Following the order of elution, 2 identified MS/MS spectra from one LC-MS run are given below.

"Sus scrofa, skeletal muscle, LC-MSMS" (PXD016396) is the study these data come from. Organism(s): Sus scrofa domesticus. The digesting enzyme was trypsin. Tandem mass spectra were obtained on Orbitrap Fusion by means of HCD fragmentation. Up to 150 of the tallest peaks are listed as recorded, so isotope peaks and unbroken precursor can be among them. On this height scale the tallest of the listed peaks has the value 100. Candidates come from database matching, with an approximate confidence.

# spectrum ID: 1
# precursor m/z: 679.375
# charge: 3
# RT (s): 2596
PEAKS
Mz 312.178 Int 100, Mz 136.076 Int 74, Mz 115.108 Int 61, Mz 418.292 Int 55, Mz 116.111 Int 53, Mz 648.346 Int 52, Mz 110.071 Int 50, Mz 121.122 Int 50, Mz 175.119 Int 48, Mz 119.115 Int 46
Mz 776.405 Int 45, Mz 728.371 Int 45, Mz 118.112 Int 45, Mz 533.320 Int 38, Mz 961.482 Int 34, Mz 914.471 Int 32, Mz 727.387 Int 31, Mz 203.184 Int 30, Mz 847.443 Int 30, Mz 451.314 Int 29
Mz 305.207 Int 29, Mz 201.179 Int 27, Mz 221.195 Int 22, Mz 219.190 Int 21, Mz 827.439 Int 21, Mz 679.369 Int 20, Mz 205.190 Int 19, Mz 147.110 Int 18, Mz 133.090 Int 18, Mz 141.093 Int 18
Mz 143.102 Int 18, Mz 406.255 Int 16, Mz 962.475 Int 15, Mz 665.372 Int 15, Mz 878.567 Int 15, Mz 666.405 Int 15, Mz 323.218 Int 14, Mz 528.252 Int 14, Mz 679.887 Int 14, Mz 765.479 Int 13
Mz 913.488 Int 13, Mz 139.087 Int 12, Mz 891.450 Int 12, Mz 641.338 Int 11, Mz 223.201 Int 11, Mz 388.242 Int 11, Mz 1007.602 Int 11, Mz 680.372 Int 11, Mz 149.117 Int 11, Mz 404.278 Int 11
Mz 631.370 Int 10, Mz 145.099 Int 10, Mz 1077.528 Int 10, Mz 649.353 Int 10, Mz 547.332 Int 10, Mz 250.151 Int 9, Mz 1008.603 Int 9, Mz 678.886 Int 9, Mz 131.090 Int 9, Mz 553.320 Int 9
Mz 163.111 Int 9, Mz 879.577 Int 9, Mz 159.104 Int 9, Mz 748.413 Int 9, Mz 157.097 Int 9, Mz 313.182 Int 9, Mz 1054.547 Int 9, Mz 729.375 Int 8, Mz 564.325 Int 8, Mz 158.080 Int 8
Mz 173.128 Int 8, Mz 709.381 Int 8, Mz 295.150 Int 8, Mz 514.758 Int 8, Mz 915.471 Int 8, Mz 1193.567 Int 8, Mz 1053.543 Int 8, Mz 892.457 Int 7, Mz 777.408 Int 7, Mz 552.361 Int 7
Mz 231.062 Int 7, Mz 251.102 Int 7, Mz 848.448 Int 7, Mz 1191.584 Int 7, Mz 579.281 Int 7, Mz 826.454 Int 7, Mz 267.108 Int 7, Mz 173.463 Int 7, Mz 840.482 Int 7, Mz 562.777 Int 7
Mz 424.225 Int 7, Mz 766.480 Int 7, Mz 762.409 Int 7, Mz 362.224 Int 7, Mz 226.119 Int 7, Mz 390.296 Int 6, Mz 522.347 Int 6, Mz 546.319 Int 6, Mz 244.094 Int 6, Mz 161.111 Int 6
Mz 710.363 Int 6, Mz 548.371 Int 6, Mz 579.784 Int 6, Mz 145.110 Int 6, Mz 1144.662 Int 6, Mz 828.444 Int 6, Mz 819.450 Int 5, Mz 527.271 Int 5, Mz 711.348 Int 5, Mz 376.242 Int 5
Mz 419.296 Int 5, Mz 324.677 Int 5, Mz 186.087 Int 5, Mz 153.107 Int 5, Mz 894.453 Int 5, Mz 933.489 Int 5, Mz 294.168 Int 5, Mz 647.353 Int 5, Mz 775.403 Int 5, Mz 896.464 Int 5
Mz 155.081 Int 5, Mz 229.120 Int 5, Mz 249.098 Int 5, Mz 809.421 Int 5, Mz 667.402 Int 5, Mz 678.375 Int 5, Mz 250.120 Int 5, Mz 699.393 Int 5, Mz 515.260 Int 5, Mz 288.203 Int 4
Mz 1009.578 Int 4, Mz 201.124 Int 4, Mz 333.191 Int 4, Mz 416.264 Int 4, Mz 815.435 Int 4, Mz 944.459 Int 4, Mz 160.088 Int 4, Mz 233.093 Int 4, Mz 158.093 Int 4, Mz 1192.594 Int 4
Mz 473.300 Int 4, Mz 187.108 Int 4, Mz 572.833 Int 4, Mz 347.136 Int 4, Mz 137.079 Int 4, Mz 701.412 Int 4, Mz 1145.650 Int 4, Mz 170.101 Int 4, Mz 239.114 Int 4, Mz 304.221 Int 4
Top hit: (+304.21)-TPGAMEHELVLHQLR picked at isotope +1 (firm, 99%)
Modifications: an iTRAQ 8-plex tag on the N-terminus
Molecular formula: C82[13C]7H147N26[15N]O25S
Share of listed intensity explained: 27%
Bonds covered: 12 of 14
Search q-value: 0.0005
Observed mass: 2035.103 Da (M+1 peak)
Marked peaks: 110.071 = immonium H | 115.108 = reporter ion | 116.111 = reporter ion | 118.112 = reporter ion | 119.115 = reporter ion | 121.122 = reporter ion | 158.093 = y1-17 | 175.119 = y1 | 288.203 = y2 | 406.255 = b1 | 416.264 = y3 | 514.758 = b7^2 | 515.260 = b7^2 isotope | 553.320 = y4 | 564.325 = y9-17^2 | 572.833 = y9^2 | 579.281 = b8^2 | 579.784 = b8^2 isotope | 631.370 = b4 | 666.405 = y5 | 762.409 = b5 | 765.479 = y6 | 766.480 = y6 isotope | 815.435 = y14^2 | 878.567 = y7 | 879.577 = y7 isotope | 891.450 = b6 | 892.457 = b6 isotope | 1007.602 = y8 | 1008.603 = y8 isotope | 1144.662 = y9

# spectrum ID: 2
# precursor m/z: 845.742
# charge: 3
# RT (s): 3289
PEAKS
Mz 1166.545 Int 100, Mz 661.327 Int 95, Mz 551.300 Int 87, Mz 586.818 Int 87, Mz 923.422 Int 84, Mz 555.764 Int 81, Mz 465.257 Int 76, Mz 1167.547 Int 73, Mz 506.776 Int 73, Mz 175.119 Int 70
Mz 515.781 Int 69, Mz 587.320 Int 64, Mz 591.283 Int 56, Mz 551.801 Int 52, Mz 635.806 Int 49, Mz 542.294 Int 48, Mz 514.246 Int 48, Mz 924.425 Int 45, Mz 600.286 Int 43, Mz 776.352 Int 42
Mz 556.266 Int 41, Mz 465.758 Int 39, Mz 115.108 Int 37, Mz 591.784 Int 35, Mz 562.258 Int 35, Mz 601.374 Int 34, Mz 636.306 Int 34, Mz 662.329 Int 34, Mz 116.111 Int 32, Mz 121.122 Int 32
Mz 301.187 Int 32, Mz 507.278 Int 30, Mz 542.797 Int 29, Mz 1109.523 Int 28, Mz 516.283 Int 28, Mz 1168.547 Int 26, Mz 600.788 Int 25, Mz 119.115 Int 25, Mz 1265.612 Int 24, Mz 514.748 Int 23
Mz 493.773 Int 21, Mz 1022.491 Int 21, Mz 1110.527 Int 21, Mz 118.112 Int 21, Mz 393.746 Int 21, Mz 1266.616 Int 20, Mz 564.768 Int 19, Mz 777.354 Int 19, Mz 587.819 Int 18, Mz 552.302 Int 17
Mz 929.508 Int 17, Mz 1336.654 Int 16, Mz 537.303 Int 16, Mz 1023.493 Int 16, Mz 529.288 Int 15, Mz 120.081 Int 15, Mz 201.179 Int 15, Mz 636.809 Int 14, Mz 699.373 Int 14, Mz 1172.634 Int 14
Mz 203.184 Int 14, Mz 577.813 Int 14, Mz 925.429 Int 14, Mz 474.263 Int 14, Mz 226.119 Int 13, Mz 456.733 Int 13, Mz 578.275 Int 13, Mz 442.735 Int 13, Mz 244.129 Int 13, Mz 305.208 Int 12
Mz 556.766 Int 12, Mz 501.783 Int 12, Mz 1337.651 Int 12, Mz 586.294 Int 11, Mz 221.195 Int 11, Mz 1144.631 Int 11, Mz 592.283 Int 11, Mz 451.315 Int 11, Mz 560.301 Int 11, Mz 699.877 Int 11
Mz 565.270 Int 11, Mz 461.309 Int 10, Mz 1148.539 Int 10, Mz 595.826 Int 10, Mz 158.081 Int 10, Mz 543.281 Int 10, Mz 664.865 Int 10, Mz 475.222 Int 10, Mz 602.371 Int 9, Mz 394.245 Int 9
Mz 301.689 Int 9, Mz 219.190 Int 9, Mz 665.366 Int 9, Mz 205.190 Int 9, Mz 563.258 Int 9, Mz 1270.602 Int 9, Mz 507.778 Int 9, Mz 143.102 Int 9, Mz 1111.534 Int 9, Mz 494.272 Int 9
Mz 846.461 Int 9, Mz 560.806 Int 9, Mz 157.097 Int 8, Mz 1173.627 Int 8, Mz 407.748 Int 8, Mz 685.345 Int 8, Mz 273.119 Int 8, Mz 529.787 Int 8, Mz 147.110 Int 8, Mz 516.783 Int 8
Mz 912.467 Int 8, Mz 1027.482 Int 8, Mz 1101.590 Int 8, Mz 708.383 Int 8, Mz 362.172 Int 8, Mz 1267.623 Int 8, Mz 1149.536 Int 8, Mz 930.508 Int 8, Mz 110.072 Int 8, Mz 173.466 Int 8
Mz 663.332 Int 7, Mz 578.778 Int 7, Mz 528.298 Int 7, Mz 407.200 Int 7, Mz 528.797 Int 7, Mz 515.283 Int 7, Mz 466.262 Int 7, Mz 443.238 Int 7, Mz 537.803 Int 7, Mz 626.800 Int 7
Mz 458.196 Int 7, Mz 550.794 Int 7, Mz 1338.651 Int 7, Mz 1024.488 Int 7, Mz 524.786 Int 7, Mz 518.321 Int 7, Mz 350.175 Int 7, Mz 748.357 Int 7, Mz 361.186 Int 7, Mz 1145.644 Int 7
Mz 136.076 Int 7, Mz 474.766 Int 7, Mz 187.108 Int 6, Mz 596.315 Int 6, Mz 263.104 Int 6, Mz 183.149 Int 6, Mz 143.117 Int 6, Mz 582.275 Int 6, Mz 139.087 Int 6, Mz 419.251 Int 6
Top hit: (+304.21)-RGT(+79.97)GGVDTAAVGSVFDVSNADR (firm, 98%)
Modifications: an iTRAQ 8-plex tag on the N-terminus and phosphorylation on T3
Molecular formula: C95[13C]7H168N32[15N]O40P
Share of listed intensity explained: 77%
Bonds covered: 18 of 21
Observed mass: 2534.204 Da
Marked peaks: 115.108 = reporter ion | 116.111 = reporter ion | 118.112 = reporter ion | 119.115 = reporter ion | 121.122 = reporter ion | 157.097 = internal GV | 175.119 = y1 | 187.108 = internal SV | 226.119 = internal TAA-18 | 244.129 = internal TAA | 263.104 = internal FD | 273.119 = y2-17 | 301.187 = b3-98^2 | 301.689 = b3-98^2 isotope | 350.175 = b3^2 | 361.186 = y3 | 362.172 = internal VFD | 407.200 = b5^2 | 407.748 = b6-98^2 | 456.733 = b6^2 | 458.196 = y4-17 | 461.309 = b1 | 465.257 = b7-98^2 | 465.758 = b7-98^2 isotope | 466.262 = b7-98^2 2nd isotope | 475.222 = y4 | 514.246 = b7^2 | 514.748 = b7^2 isotope | 515.781 = b8-98^2 | 516.283 = b8-98^2 isotope | 516.783 = b8-98^2 2nd isotope | 551.300 = b9-98^2 | 551.801 = b9-98^2 isotope | 552.302 = b9-98^2 2nd isotope | 555.764 = b8-18^2 | 556.266 = b8-18^2 isotope | 556.766 = b8-18^2 2nd isotope | 562.258 = y5 | 563.258 = y5 isotope | 564.768 = b8^2 | 565.270 = b8^2 isotope | 586.818 = b10-98^2 | 587.320 = b10-98^2 isotope | 587.819 = b10-98^2 2nd isotope | 591.283 = b9-18^2 | 591.784 = b9-18^2 isotope | 592.283 = b9-18^2 2nd isotope | 600.286 = b9^2 | 600.788 = b9^2 isotope | 601.374 = b3-98 | 626.800 = b10-18^2 | 635.806 = b10^2 | 636.306 = b10^2 isotope | 636.809 = b10^2 2nd isotope | 661.327 = y6 | 662.329 = y6 isotope | 663.332 = y6 2nd isotope | 664.865 = b12-98^2 | 665.366 = b12-98^2 isotope | 685.345 = b11^2 | 708.383 = b13-98^2 | 748.357 = b13-18^2 | 776.352 = y7 | 777.354 = y7 isotope | 912.467 = b6 | 923.422 = y8 | 924.425 = y8 isotope | 925.429 = y8 2nd isotope | 929.508 = b7-98 | 930.508 = b7-98 isotope | 1022.491 = y9 | 1023.493 = y9 isotope | 1024.488 = y9 2nd isotope | 1027.482 = b7 | 1101.590 = b9-98 | 1109.523 = y10 | 1110.527 = y10 isotope | 1111.534 = y10 2nd isotope | 1148.539 = y11-18 | 1149.536 = y11-18 isotope | 1166.545 = y11 | 1167.547 = y11 isotope | 1168.547 = y11 2nd isotope | 1172.634 = b10-98 | 1173.627 = b10-98 isotope | 1265.612 = y12 | 1266.616 = y12 isotope | 1267.623 = y12 2nd isotope | 1270.602 = b10 | 1336.654 = y13 | 1337.651 = y13 isotope | 1338.651 = y13 2nd isotope